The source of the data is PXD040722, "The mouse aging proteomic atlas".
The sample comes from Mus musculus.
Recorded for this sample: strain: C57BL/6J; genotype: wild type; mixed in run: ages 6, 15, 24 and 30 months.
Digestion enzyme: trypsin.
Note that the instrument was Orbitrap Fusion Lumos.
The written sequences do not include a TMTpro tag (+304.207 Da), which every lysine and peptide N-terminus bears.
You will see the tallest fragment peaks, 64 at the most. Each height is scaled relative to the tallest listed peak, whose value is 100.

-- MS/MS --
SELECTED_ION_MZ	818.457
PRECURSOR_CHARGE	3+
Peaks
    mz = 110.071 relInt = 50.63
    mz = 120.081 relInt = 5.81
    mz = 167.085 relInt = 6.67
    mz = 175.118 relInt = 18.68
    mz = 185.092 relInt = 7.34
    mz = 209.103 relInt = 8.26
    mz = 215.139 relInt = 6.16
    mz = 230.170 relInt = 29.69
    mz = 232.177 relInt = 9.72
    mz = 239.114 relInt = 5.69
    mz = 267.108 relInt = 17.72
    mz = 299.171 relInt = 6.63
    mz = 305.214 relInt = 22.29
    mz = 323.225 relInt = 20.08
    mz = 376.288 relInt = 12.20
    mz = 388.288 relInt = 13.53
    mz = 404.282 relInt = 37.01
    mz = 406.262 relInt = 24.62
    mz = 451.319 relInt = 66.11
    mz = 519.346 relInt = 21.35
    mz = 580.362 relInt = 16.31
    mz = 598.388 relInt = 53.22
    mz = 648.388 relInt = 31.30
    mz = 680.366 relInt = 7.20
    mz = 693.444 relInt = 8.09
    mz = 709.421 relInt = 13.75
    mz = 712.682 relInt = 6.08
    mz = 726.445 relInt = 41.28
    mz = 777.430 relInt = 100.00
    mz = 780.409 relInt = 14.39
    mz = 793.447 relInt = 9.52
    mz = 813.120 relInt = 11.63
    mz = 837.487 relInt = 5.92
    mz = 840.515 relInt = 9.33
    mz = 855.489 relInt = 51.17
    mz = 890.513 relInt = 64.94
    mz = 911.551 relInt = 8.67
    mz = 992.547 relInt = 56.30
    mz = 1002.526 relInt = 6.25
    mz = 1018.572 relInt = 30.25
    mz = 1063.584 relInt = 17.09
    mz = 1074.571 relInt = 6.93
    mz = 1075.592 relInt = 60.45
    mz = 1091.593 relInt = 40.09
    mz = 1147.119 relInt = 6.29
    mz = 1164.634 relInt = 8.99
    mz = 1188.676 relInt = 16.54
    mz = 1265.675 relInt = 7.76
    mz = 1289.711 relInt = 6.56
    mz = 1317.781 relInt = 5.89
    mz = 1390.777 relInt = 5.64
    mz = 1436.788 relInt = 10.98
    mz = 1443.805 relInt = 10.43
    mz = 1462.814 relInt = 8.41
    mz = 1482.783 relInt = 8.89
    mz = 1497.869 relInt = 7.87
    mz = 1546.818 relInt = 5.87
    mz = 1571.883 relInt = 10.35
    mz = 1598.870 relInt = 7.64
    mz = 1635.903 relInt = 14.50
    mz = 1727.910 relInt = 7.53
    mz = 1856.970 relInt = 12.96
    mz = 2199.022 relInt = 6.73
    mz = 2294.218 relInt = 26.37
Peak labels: 451.319 [y1 +K], 598.388 [y2 +F], 726.445 [y3 +Q], 855.489 [y4 +E], 992.547 [y5 +H], 1063.584 [y6 +A], 1164.634 [y7 +T], 1265.675 [y8 +T], 406.262 [b1 +T], 519.346 [b2 +I], 648.388 [b3 +E], 777.430 [b4 +E], 890.513 [b5 +I], 1018.572 [b6 +Q], 1075.592 [b7 +G], 1188.676 [b8 +L], 1390.777 [b10 +TT], 1598.870 [b12 +AH], 1727.910 [b13 +E], 709.421 [y3-17], 1546.818 [y11-17], 1443.805 [b11-18], 209.103 [AH internal], 215.139 [LT internal], 239.114 [HE-28 internal], 267.108 [HE internal], 299.171 [IQG internal], 110.071 [Imm-H], 120.081 [Imm-F], 305.214 [intact tag]
Sequences that fit:
1. TIEEIQGLTTAHEQFK | 99%
PTMs: only the fixed ones
Theoretical neutral mass: 2452.3459 Da
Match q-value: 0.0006
Organism: Mus musculus
Neutral mass: 2452.349 Da
Specificity: one end was not made by the enzyme
Residues the ladder does not order: none